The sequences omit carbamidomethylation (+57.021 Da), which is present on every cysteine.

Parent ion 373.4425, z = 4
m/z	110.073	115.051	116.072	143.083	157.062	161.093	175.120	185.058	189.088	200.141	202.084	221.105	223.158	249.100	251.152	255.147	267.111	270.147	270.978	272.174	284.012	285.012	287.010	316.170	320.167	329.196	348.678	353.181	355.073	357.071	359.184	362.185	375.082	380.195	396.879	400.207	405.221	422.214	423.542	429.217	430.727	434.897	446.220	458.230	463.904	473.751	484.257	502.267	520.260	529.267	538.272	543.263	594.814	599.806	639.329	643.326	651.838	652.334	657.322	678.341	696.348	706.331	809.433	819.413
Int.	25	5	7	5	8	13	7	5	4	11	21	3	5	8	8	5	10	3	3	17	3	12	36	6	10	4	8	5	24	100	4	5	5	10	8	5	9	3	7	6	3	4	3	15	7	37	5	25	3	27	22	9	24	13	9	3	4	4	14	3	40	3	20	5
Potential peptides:
#1 TSNLEHLGHETPR	0.99
Elemental formula: C62H99N21O22
Precursor mass error: +9.1 ppm
Intensity explained: 56%
Cleavages seen: 11 of 12
From protein: N-acetylglucosamine-1-phosphotransferase subunit gamma (GNPTG, Q9UJJ9)
Location: 276-288
Precursor neutral mass: 1489.741 Da
Stretches of unproven order: E10-T11
Peak identities: [(110.073, "imm H"), (161.093, "a2"), (175.120, "y1"), (189.088, "b2"), (202.084, "internal-SN"), (223.158, "internal-HL-CO"), (249.100, "internal-EH-H2O"), (251.152, "internal-HL"), (255.147, "y2-NH3"), (267.111, "internal-EH"), (272.174, "y2"), (316.170, "y8+++"), (320.167, "y5++"), (348.678, "y6++"), (359.184, "y9+++"), (362.185, "internal-LEH-H2O"), (380.195, "internal-LEH"), (396.879, "y10+++"), (405.221, "y7++"), (434.897, "y11+++"), (463.904, "y12+++"), (473.751, "y8++"), (484.257, "y4-H2O"), (502.267, "y4"), (529.267, "y9-H2O++"), (538.272, "y9++"), (594.814, "y10++"), (639.329, "y5"), (643.326, "y11-NH3++"), (651.838, "y11++"), (652.334, "y11++ 13C"), (678.341, "y6-H2O"), (696.348, "y6"), (809.433, "y7")]

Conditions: Taxonomy: Homo sapiens. The fragmentation method was HCD.